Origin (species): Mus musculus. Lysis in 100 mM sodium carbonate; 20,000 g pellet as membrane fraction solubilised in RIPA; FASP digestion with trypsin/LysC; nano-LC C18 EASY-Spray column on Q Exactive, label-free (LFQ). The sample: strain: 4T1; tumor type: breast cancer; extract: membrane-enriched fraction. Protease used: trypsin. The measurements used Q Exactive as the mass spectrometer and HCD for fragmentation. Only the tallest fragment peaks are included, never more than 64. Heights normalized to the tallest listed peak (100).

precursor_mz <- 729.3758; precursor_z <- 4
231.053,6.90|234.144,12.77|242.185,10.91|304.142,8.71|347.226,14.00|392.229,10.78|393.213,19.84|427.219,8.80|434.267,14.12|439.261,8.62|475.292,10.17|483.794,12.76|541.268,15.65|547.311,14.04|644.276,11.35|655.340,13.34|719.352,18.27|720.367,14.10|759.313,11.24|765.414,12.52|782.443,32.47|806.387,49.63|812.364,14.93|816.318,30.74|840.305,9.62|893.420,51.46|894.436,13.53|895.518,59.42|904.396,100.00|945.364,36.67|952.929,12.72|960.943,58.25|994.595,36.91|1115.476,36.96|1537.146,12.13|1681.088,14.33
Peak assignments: y2 at 234.144, y3 at 347.226, y5 at 547.311, y7 at 719.352, y8 at 806.387, y9 at 893.420, y15(2+) at 812.364, y17(2+) at 904.396, y18(2+) at 960.943, b2 at 242.185, b7 at 782.443, b8 at 895.518, b9 at 994.595, b25(3+) at 894.436, b7-17 at 765.414, b8-18(2+) at 439.261, PVTE internal at 427.219
Sequence: IKPVTENLVLPSHTGFC[+57.0215]QSSGDEALSK - 0.90
Modifications: carbamidomethylation on C17
Molecular formula: C126H204N34O43S
Monoisotopic mass: 2913.4542 Da
Intensity explained: 63%
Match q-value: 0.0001
From protein: Transcriptional regulator ATRX (Atrx, Q61687)
Precursor neutral mass: 2913.474 Da
Order not shown by the fragments: I1-K2, P3-N7, P11-S12, H13-Q18, G21-D22, E23-A24, S26-K27